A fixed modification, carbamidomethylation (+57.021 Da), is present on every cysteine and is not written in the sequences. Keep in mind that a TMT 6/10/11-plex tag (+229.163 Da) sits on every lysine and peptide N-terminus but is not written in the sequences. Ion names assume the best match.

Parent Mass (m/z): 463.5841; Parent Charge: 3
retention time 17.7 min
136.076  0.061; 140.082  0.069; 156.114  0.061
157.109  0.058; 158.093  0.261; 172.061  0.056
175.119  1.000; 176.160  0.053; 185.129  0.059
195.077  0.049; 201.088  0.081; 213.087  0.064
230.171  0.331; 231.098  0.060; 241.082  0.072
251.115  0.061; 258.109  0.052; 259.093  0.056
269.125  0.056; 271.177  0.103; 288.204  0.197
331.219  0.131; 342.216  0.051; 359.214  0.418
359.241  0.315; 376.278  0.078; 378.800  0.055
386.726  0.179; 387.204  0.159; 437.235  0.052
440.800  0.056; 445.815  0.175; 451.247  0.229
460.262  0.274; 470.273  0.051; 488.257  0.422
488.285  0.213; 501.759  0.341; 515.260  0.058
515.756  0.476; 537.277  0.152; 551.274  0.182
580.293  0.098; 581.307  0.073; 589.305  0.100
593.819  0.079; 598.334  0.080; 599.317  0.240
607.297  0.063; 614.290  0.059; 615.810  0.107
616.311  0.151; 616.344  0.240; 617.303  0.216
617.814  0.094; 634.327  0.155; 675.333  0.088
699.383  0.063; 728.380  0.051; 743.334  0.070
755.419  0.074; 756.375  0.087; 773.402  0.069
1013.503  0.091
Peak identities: 175.119 = y1 +R | 288.204 = y2 +L | 359.241 = y3 +A | 488.285 = y4 +E | 616.344 = y5 +Q | 386.726 = y6^2+ +R | 451.247 = y7^2+ +E | 359.214 = b1 +E | 488.257 = b2 +E | 617.303 = b3 +E | 773.402 = b4 +R | 387.204 = b4^2+ | 515.756 = b6^2+ +QE | 551.274 = b7^2+ +A | 157.109 = y1-H2O | 158.093 = y1-NH3 | 271.177 = y2-NH3 | 342.216 = y3-NH3 | 470.273 = y4-H2O | 598.334 = y5-H2O | 599.317 = y5-NH3 | 755.419 = y6-NH3 | 1013.503 = y8-NH3 | 756.375 = b4-NH3 | 331.219 = a1 | 460.262 = a2 | 589.305 = a3 | 185.129 = internal-AL | 201.088 = internal-EA | 231.098 = internal-EE-CO | 241.082 = internal-EE-H2O | 258.109 = internal-QE | 259.093 = internal-EE | 230.171 = intact tag
First choice: EEERQEALR
Confidence: confident
Could also be: none found
PTMs: only the fixed ones; Molecular formula: C54[13C]4H98N17[15N]O21; Theoretical neutral mass: 1387.7258 Da; Error: +3.3 ppm; Share of listed intensity explained: 71%; Order not fixed by the main ion series: none

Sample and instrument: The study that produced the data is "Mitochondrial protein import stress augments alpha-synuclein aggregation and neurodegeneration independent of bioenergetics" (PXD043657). Sample organism: Mus musculus. Conditions of this sample: material: spinal cord, Triton X-100 insoluble fraction; extract: 0.5% Triton X-100 insoluble fraction. The enzyme used for digestion was trypsin. Instrument used: Orbitrap Fusion Lumos.